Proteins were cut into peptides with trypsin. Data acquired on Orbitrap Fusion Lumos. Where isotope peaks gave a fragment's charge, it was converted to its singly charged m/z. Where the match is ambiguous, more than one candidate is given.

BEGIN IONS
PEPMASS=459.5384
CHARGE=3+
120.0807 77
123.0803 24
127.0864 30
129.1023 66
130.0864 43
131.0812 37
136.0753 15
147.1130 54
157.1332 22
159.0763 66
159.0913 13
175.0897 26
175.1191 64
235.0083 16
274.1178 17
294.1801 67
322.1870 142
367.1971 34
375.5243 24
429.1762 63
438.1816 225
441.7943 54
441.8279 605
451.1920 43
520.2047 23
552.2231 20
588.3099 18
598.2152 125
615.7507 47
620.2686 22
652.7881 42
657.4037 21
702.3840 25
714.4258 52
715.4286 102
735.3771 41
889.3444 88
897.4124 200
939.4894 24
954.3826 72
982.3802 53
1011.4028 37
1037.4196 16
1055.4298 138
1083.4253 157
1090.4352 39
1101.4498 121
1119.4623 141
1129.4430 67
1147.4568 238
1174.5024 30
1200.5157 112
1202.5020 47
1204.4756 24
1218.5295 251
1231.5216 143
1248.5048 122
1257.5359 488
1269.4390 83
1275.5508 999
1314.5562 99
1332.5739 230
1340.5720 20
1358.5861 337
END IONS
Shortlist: {"TGVSNTLENEFK plus a calcium ion in place of two protons (+37.947 Da), site not determined": "90%"}
Neutral mass: 1375.593 Da
Annotated peaks:
147.11 → y1
294.18 → y2
1119.46 → y9
1218.53 → y10
1275.55 → y11
159.08 → b2
954.38 → b9
1083.43 → b10
129.10 → y1-H2O
130.09 → y1-NH3
1101.45 → y9-H2O
1200.52 → y10-H2O
1257.54 → y11-H2O
131.08 → a2
1055.43 → a10
120.08 → imm F